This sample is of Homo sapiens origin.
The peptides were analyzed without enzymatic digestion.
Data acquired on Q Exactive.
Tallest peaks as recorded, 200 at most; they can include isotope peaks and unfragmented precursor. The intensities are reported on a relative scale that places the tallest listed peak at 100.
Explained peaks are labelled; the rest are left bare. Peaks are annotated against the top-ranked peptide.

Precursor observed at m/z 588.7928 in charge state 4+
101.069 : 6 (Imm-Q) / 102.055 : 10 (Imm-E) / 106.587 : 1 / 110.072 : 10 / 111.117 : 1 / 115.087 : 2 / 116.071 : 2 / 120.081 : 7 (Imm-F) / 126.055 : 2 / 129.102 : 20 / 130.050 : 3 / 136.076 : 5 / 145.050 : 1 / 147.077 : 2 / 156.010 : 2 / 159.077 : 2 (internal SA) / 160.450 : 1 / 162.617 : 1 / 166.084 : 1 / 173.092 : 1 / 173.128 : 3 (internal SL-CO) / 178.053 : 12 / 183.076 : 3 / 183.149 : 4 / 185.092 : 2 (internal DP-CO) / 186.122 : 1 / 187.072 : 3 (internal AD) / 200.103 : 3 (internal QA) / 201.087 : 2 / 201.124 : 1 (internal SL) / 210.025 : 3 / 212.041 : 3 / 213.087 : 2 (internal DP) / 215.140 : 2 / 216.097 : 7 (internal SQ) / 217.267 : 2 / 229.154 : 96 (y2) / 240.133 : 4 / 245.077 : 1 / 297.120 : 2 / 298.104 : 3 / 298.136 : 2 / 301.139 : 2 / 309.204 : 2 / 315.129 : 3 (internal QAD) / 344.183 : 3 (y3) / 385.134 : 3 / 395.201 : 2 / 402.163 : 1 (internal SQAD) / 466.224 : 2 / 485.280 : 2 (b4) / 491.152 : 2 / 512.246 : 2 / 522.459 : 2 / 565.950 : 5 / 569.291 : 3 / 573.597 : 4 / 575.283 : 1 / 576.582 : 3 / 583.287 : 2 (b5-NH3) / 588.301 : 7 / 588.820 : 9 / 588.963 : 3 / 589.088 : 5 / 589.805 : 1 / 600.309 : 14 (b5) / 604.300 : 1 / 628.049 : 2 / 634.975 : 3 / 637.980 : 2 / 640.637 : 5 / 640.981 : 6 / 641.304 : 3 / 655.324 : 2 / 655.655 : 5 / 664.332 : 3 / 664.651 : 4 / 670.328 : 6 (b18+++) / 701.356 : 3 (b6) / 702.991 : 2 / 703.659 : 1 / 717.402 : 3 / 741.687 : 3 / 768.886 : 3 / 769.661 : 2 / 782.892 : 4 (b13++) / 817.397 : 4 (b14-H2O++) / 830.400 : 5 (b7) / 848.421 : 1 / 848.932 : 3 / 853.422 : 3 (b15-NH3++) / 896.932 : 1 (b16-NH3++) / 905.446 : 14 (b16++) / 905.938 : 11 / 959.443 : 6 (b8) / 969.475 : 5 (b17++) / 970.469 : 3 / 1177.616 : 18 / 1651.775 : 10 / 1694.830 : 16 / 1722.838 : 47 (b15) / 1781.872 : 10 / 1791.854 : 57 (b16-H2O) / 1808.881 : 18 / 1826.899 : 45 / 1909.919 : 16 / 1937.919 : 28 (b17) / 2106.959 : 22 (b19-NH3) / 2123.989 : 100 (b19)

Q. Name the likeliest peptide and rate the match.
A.
1) RSLQDTEEKSRSFSASQADPL (confident, 99%)

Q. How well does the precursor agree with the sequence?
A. The calculated m/z equals 588.7911; accordingly, the error equals +2.9 ppm.